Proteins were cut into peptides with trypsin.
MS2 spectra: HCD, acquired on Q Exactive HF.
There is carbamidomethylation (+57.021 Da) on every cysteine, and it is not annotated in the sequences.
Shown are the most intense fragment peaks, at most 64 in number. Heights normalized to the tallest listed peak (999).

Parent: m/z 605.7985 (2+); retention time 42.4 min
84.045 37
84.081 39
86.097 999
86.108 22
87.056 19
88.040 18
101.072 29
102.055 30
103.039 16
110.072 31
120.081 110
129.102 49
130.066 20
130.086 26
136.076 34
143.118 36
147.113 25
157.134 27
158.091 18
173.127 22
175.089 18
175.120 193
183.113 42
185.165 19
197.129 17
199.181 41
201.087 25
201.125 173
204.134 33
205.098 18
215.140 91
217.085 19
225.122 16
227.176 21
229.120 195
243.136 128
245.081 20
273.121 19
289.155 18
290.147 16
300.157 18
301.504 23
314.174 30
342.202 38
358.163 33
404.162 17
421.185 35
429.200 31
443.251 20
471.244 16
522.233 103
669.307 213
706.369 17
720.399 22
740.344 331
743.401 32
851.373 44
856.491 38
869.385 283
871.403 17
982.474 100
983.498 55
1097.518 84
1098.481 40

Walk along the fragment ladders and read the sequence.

Precursor record: m/z 605.7985 | charge 2+ | neutral mass 1209.582 Da.

From the C-terminus, the y series, with water plus one proton (19.018) as its origin:
y1 175.120: +156.102 = R
y2 290.147: +115.027 = D
y3 421.185: +131.038 = M
y4 522.233: +101.048 = T
y5 669.307: +147.074 = F
y6 740.344: +71.037 = A
y7 869.385: +129.041 = E
y8 982.474: +113.089 = L/I
End of the y ladder to MH+: 228.12 = a gap, perhaps D + L/I, or E + V

For the b series, read from the N-terminus and start from a proton (1.007):
b2 229.120: +228.113 = a gap, perhaps D + L/I, or E + V, or M + P
b3 342.202: +113.082 = L/I
b4 471.244: +129.042 = E

These steps get as far as <gap 228.113>LEAFTMDR, leaving the gaps open. Mass does not tell L from I, so L stands for either.

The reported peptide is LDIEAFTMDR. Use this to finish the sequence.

- LD: calculated 228.111, observed 228.113
Whole peptide: calculated 1209.570 Da, measured 1209.582.

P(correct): 99%
Matched peaks:
* 84.045 = imm. E-H2O
* 86.097 = imm. L/I
* 88.040 = imm. D
* 102.055 = imm. E
* 120.081 = imm. F
* 158.091 = y1-NH3
* 175.120 = y1
* 201.087 = int. EA
* 201.125 = a2
* 215.140 = int. IE-CO
* 225.122 = int. IE-H2O
* 229.120 = b2
* 243.136 = int. IE
* 273.121 = y2-NH3
* 290.147 = y2
* 314.174 = int. IEA
* 342.202 = b3
* 358.163 = int. DIE
* 404.162 = y3-NH3
* 421.185 = y3
* 429.200 = int. DIEA
* 443.251 = a4
* 471.244 = b4
* 522.233 = y4
* 669.307 = y5
* 740.344 = y6
* 851.373 = y7-H2O
* 869.385 = y7
* 982.474 = y8